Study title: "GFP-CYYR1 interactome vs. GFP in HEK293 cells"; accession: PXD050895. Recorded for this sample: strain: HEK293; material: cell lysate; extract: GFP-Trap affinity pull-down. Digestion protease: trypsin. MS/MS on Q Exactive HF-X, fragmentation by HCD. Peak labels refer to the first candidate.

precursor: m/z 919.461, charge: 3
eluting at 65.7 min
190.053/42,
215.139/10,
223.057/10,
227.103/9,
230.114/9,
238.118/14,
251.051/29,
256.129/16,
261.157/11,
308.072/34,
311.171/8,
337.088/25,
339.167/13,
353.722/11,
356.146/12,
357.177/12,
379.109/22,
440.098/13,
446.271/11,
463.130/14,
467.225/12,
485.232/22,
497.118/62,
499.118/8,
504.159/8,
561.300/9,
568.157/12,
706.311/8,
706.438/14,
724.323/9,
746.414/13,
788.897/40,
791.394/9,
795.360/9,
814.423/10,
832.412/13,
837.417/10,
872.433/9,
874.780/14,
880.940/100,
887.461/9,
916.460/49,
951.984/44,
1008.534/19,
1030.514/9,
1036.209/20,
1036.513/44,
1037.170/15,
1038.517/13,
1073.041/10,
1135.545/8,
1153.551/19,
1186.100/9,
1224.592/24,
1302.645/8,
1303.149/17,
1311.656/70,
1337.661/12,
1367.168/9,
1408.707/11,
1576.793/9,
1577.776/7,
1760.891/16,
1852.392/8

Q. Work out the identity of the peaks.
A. 446.271 -> y4, 561.300 -> y5, 746.414 -> y7, 1038.517 -> y9, 1153.551 -> y10, 1224.592 -> y11, 1337.661 -> y12, 1408.707 -> y13, 1576.793 -> y15, 788.897 -> y15++, 832.412 -> y16++, 1760.891 -> y17, 880.940 -> y17++, 916.460 -> y18++, 951.984 -> y19++, 1008.534 -> y20++, 1073.041 -> y21++, 1186.100 -> y23++, 215.139 -> b2, 1135.545 -> y10-H2O, 872.433 -> y17-NH3++, 311.171 -> b3-H2O, 724.323 -> b7-NH3, 238.118 -> int(APS-H2O), 256.129 -> int(APS), 356.146 -> int(PEE)

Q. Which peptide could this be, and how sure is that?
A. ITNGPEELAAPSPAALADYEGKDVATR [very strong, 99%]

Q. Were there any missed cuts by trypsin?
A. 1, on the C-terminal side of K22.

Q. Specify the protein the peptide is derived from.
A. Isoform 9 of Zinc finger protein 185 (ZNF185, O15231-9), residues 28 to 54.